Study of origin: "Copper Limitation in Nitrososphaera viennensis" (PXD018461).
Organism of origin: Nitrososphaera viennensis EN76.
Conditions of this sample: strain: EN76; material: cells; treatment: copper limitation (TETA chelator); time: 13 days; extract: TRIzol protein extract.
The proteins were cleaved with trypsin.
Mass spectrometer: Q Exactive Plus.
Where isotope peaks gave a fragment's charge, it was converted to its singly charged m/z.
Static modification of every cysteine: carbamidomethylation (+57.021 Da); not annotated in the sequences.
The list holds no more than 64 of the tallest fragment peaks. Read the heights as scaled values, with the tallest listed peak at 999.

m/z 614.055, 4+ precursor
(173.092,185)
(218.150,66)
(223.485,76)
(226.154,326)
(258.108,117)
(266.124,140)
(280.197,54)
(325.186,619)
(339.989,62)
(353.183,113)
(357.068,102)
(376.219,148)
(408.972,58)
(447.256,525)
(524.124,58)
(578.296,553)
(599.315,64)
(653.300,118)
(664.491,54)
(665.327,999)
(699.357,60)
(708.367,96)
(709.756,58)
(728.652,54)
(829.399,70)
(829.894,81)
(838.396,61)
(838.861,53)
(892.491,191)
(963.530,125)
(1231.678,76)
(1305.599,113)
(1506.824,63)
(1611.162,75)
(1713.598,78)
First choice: EAGIPKGSGTAGKDYAGDLSMASAAK
ID confidence: 90%
PTMs: none
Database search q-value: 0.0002
Order taken from the database: E1-G3, I4-D18, S23-A24, A25-K26
What each peak is: a2 (173.09) | y2 (218.15) | int. PK (226.15) | b3 (258.11) | b4-18 (353.18) | y4 (376.22) | y5 (447.26) | y6 (578.30) | y7 (665.33) | b18-18^2 (829.40) | b18-17^2 (829.89) | b18^2 (838.40)